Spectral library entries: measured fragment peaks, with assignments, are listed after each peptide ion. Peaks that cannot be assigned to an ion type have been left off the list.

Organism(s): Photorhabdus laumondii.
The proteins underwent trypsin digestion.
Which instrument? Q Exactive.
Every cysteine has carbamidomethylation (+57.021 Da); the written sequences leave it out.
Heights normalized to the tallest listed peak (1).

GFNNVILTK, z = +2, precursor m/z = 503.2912
72.08/0.18 V immonium, 74.06/0.04 T immonium,
84.08/0.06 K-17 immonium, 86.10/0.38 L/I immonium,
87.06/0.14 N immonium, 120.08/0.55 F immonium,
129.10/0.13 y1-18, 130.09/0.08 y1-17,
147.11/0.20 y1, 177.10/1.00 a2,
186.12/0.02 internal NV-28, 205.10/0.19 b2,
214.12/0.03 internal NV, 215.14/0.02 internal LT,
227.18/0.02 internal IL, 229.09/0.09 internal NN,
230.15/0.05 y2-18, 248.16/0.25 y2,
262.12/0.03 internal FN, 319.14/0.02 b3,
327.20/0.04 internal NVI, 328.16/0.15 internal NNV,
361.24/0.23 y3, 416.16/0.03 b4-17,
441.24/0.07 internal NNVI, 474.33/0.19 y4,
515.23/0.03 b5-17, 532.25/0.03 b5,
573.40/0.08 y5, 687.44/0.11 y6,
784.46/0.08 y7-17, 801.48/0.27 y7
Conf.: confident, 99%